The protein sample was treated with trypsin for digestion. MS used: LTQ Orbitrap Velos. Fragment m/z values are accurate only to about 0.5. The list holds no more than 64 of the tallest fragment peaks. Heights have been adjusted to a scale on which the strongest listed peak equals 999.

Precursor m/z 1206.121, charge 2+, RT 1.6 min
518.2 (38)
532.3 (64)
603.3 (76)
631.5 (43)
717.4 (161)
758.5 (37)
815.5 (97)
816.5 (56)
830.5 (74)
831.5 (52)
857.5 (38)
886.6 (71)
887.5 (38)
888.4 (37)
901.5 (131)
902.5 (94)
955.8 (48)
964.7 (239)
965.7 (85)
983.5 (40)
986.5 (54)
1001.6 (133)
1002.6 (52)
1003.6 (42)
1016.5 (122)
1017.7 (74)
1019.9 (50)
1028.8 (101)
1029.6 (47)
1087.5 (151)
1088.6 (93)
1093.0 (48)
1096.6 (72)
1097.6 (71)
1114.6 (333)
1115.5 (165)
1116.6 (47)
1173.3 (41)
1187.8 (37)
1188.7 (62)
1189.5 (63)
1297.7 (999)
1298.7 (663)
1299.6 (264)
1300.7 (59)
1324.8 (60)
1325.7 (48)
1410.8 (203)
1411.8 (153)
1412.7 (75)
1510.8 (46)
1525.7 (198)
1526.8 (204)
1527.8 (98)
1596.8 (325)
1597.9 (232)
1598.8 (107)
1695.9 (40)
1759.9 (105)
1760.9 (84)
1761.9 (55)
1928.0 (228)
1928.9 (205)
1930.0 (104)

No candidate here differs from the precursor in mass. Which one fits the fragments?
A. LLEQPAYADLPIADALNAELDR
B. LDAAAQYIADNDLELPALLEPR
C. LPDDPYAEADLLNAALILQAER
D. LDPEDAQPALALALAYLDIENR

Option A. Count the b and y ions that match: 22 for A, 0 for B, 4 for C and 0 for D.

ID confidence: 99%
Peak annotations:
- 532.3: y4
- 603.3: y5
- 717.4: y6
- 815.5: b7
- 816.5: b7 M+1
- 830.5: y7
- 886.6: b8
- 887.5: b8 M+1
- 901.5: y8
- 902.5: y8 M+1
- 964.7: y18 2+
- 983.5: b9-H2O
- 1001.6: b9
- 1002.6: b9 M+1
- 1016.5: y9
- 1017.7: y9 M+1
- 1028.8: y19 2+
- 1087.5: y10
- 1088.6: y10 M+1
- 1096.6: b10-H2O
- 1114.6: b10
- 1115.5: b10 M+1
- 1297.7: y12
- 1298.7: y12 M+1
- 1324.8: b12
- 1325.7: b12 M+1
- 1410.8: y13
- 1411.8: y13 M+1
- 1510.8: b14
- 1525.7: y14
- 1526.8: y14 M+1
- 1596.8: y15
- 1597.9: y15 M+1
- 1759.9: y16
- 1760.9: y16 M+1
- 1928.0: y18
- 1928.9: y18 M+1